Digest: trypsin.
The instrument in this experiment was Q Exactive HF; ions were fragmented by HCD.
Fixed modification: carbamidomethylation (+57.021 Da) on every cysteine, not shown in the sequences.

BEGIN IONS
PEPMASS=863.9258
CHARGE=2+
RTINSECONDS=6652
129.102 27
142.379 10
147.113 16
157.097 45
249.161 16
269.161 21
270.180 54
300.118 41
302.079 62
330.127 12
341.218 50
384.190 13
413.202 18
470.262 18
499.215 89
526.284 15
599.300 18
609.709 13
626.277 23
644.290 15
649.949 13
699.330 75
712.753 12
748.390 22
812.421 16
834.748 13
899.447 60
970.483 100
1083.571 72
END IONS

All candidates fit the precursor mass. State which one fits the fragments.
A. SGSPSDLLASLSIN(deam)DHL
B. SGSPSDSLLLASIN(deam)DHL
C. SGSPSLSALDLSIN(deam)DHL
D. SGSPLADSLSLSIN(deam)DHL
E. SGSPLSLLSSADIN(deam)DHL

SGSPSDLLASLSIN(deam)DHL, candidate A. b and y ions matched to peaks: 10 for A, 5 for B, 6 for C, 7 for D and 4 for E.

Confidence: 99%
Fragment annotation:
| m/z | ion |
|---|---|
| 269.16 | y2 |
| 384.19 | y3 |
| 499.22 | y4 |
| 699.33 | y6 |
| 812.42 | y7 |
| 899.45 | y8 |
| 970.48 | y9 |
| 1083.57 | y10 |
| 748.39 | y14^2 |
| 644.29 | b7 |
| 626.28 | b7-H2O |
| 300.12 | internal PSD |
| 413.20 | internal PSDL |